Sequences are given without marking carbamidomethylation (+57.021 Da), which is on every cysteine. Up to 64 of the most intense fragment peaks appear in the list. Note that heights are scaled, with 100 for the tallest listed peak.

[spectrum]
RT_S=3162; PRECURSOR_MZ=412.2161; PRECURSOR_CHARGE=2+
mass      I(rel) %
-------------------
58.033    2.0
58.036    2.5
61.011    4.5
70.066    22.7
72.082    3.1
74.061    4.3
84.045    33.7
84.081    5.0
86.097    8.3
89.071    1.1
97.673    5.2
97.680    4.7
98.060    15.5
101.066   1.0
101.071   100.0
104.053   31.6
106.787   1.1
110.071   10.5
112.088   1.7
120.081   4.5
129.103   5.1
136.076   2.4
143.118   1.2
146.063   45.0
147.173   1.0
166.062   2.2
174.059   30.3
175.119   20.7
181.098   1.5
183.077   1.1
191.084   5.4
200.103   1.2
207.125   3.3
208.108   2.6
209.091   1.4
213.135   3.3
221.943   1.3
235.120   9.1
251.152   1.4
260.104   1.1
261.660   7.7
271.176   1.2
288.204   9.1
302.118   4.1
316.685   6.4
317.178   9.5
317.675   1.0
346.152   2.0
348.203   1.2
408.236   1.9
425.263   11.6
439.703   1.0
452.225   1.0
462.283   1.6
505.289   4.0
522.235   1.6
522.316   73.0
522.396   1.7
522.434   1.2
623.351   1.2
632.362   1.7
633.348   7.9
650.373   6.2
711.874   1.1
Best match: (ac)-MAGPLHR - 65% or (ac)-MAGLPHR - 10%
Precursor neutral mass: 822.418 Da
Peak identities for the first candidate:
* 70.07 = P immonium
* 86.10 = L/I immonium
* 104.05 = M immonium
* 110.07 = H immonium
* 112.09 = R-17 immonium
* 146.06 = a1
* 174.06 = b1
* 175.12 = y1
* 251.15 = internal LH
* 261.66 = y4(2+)
* 302.12 = b3
* 317.18 = y6-17(2+)
* 348.20 = internal PLH
* 408.24 = y3-17
* 425.26 = y3
* 505.29 = y4-17
* 522.32 = y4
* 633.35 = y6-17
* 650.37 = y6

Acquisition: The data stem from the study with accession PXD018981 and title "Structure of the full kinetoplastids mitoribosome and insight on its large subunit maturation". Species listed for the study: Leishmania tarentolae and Trypanosoma cruzi cruzi. Digestion: trypsin. Fragmentation by HCD; spectra measured on Q Exactive.